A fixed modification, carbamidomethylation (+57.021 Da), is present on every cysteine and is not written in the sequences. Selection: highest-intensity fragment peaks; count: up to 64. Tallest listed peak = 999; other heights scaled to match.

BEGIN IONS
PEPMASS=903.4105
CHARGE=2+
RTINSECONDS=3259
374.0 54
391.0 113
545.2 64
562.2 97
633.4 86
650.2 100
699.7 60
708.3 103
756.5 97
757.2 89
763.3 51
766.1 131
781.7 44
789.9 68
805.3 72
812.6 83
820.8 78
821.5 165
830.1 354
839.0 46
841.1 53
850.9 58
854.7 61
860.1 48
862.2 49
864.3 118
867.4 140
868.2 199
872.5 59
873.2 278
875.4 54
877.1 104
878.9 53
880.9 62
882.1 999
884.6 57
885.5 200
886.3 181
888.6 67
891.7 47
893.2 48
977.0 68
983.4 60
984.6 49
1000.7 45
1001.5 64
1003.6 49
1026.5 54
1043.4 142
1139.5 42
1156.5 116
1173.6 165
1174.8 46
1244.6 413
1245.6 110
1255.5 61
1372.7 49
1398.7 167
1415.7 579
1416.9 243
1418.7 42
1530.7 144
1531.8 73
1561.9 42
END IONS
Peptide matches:
#1 NICYVITHGDAK[Carbamyl]DQE | 0.90
Chemical formula: C75H116N22O28S; Calculated mass: 1804.8050 Da; Share of listed intensity explained: 50%; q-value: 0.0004; Measured neutral mass: 1804.806 Da; Order not shown by the fragments: N1-I2, G9-D10
Fragment annotation: 391.0 -> y3, 545.2 -> y4-NH3, 562.2 -> y4, 633.4 -> y5, 650.2 -> b5, 708.3 -> b12(2+), 763.3 -> b6, 766.1 -> b13(2+), 789.9 -> y13(2+), 805.3 -> y7, 830.1 -> b14(2+), 864.3 -> b7, 983.4 -> b8-H2O, 1001.5 -> b8, 1043.4 -> y9, 1139.5 -> y10-NH3, 1156.5 -> y10, 1173.6 -> b10, 1174.8 -> b10+i, 1244.6 -> b11, 1245.6 -> b11+i, 1255.5 -> y11, 1398.7 -> b12-NH3, 1415.7 -> b12, 1416.9 -> b12+i, 1418.7 -> y12, 1530.7 -> b13, 1531.8 -> b13+i

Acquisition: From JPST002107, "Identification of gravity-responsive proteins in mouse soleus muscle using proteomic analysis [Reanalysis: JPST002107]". The sample comes from Mus musculus. Proteomic study of mouse soleus muscle under altered gravity (spaceflight, hypergravity and hindlimb unloading) to find gravity-responsive proteins linked to muscle and bone loss. Muscles from male C57BL/6J mice were analysed against matched controls, and soluble and insoluble protein fractions appear to have been measured separately. Recorded for this sample: strain: C57BL/6J; material: soleus muscle; treatment: hypergravity. The enzyme used for digestion was trypsin. Mass spectrometer: LTQ Orbitrap Elite. Fragment m/z values are accurate only to about 0.5.